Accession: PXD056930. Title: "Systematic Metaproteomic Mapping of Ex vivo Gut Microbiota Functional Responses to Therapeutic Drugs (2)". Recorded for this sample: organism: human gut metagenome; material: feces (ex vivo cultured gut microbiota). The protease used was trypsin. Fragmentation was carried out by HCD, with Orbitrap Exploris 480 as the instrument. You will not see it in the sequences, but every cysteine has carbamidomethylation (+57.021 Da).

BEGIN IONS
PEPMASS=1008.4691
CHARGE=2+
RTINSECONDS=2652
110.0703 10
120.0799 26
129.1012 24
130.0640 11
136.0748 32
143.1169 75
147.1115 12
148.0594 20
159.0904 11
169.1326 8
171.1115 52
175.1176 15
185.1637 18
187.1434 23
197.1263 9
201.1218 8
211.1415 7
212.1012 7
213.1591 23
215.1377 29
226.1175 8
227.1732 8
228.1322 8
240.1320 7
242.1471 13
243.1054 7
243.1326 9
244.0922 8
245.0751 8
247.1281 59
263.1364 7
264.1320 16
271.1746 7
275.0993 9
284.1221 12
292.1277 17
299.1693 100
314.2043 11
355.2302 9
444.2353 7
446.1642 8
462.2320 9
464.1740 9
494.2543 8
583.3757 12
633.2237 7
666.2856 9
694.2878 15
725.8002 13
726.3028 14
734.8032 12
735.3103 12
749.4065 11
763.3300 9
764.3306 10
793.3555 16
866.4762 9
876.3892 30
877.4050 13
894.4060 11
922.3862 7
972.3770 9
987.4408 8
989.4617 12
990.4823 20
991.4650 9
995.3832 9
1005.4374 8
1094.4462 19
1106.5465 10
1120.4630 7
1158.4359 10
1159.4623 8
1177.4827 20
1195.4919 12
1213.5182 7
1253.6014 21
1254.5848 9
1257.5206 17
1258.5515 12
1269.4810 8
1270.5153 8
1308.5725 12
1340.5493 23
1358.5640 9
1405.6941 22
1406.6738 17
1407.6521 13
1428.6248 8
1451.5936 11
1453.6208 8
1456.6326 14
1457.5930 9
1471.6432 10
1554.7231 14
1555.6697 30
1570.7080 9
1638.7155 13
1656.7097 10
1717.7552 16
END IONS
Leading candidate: GIQYGDEPDTHGWVTIVE, confident, 99%
PTMs: none
Calculated mass: 2014.9272 Da
Error: -1.8 ppm
Bonds covered: 11 of 17
Observed mass: 2014.924 Da
Peaks accounted for:
H immonium	110.0703
Y immonium	136.0748
a_2	143.1169
y_1	148.0594
W immonium	159.0904
b_2	171.1115
y_2	247.1281
a_3	271.1746
b_3	299.1693
int(VTI)	314.2043
b_4	462.2320
int(QYGD)	464.1740
int(PDTHGW)	694.2878
b_7	763.3300
b_16-H2O^2+	876.3892
b_11-H2O	1195.4919
b_11	1213.5182
y_11	1253.6014
b_12	1270.5153
b_13	1456.6326
y_14	1554.7231
b_14	1555.6697
b_15-H2O	1638.7155
b_15	1656.7097
y_15	1717.7552